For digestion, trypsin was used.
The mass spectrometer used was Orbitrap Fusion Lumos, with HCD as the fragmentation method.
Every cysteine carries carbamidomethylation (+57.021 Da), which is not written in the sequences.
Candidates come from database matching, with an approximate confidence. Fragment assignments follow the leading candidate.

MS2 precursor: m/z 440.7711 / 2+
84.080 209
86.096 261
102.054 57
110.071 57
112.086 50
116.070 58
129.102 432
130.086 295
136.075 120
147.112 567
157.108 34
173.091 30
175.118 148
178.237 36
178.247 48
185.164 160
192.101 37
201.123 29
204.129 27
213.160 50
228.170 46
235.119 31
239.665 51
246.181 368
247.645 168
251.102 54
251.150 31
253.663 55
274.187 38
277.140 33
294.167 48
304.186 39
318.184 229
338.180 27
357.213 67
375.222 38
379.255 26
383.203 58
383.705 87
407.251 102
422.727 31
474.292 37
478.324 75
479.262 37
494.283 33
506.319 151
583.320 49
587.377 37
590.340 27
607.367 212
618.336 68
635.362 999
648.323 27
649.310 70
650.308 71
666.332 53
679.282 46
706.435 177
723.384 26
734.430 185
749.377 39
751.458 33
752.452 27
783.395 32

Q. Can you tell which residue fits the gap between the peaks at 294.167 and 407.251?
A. The spacing comes out at 113.084. That corresponds to leucine or isoleucine (L/I), residue mass 113.084.

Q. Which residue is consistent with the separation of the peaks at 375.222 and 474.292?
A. The gap is 99.070, which matches valine (V), residue mass 99.068.

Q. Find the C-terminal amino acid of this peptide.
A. K, lysine.

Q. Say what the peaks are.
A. 147.112 (y1), 246.181 (y2), 375.222 (y3), 474.292 (y4), 587.377 (y5), 294.167 (b2), 407.251 (b3), 506.319 (b4), 253.663 (b4 2+), 635.362 (b5), 318.184 (b5 2+), 734.430 (b6), 129.102 (y1-H2O), 130.086 (y1-NH3), 228.170 (y2-H2O), 357.213 (y3-H2O), 277.140 (b2-NH3), 618.336 (b5-NH3), 379.255 (a3), 478.324 (a4), 607.367 (a5), 706.435 (a6), 185.164 (internal LV-CO), 213.160 (internal LV), 251.150 (internal HL), 479.262 (internal HLVE), 84.080 (imm. K-NH3), 86.096 (imm. L/I), 102.054 (imm. E), 110.071 (imm. H), 112.086 (imm. R-NH3)

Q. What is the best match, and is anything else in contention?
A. RHLVEVK
Confidence: almost certain
Alternative assignments: none in contention

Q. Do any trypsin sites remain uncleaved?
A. Yes; the enzyme missed 1, after R1.

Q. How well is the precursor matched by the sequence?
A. The calculated m/z comes out at 440.7718, for an error of -1.6 ppm.